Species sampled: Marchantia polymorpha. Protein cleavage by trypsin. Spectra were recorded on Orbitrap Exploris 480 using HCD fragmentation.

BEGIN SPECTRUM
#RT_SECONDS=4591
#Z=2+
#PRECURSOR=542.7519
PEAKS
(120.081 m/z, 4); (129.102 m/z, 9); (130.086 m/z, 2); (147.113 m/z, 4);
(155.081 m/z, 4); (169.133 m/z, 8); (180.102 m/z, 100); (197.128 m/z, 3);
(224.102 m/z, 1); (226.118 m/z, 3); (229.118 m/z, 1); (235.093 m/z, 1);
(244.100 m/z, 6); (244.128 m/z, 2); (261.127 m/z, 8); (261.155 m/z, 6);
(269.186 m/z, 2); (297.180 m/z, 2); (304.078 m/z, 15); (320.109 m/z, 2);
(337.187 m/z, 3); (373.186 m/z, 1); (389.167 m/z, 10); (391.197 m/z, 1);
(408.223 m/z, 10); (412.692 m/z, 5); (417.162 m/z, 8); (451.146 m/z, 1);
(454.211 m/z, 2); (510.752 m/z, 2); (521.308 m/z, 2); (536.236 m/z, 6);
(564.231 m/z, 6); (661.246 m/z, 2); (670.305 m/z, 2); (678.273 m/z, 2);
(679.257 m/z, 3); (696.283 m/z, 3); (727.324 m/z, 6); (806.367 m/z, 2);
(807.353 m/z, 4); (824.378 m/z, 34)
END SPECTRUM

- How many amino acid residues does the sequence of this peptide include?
  It has 9 residues.

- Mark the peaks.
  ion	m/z
y1 +K	147.113
y2 +N	261.155
y3 +F	408.223
y4 +I	521.308
y5 +C[Methylthio]	670.305
y6 +G	727.324
y7 +P	824.378
y7++	412.692
b2 +LM[Oxidation]	261.127
y1-H2O	129.102
y1-NH3	130.086
y2-NH3	244.128
y3-NH3	391.197
y7-NH3	807.353
b2-CH4SO	197.128
precursor-CH4SO++	510.752
internal-PGC[Methylthio]	304.078
internal-GC[Methylthio]I	320.109
internal-PGC[Methylthio]I	417.162
internal-PGC[Methylthio]IF	564.231
internal-PGC[Methylthio]IFN	678.273
imm. F	120.081

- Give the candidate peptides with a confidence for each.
  LM[Oxidation]PGC[Methylthio]IFNK
Conf.: 99%